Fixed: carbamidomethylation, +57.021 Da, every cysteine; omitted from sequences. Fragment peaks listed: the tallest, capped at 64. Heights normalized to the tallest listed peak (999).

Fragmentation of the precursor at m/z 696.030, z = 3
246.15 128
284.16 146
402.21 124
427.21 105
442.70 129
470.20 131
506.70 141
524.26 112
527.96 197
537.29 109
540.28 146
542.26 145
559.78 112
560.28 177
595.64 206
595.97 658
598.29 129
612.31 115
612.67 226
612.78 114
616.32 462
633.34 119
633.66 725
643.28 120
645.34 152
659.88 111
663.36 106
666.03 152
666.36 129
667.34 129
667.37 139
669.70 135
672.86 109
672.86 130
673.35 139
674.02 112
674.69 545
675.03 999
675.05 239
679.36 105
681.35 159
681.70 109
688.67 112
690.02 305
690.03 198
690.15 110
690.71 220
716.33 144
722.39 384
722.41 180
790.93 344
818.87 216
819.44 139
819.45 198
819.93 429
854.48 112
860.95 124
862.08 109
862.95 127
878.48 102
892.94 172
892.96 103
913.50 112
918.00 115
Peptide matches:
  STLM(ox)GHVLIASGAVSDREAR - 0.90
Share of listed intensity explained: 35%; Species: Candidatus Lokiarchaeum; Observed mass: 2085.068 Da; Order not shown by the fragments: S1-L3, S11-E18, A19-R20
Identified fragments: 246.15 is y2 | 524.26 is y10(2+) | 559.78 is y11(2+) | 616.32 is y12(2+) | 672.86 is y13(2+) | 722.39 is y14(2+) | 790.93 is y15(2+) | 819.44 is y16(2+) | 892.96 is y17(2+) | 595.64 is y17(3+) | 643.28 is b6 | 716.33 is y6-17 | 284.16 is b3-18 | 674.69 is precursor-64(3+) | 690.02 is precursor-18(3+) | 675.03 is precursor-64(3+)+i

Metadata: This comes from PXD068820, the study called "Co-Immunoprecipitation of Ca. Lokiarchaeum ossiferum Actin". Organism(s): Candidatus Lokiarchaeum ossiferum. Conditions of this sample: material: formaldehyde-crosslinked cell lysate; treatment: anti-Lokiactin antibody pull-down; extract: immunoprecipitation, on-bead digest. Proteins were proteolysed with trypsin. The instrument was timsTOF HT.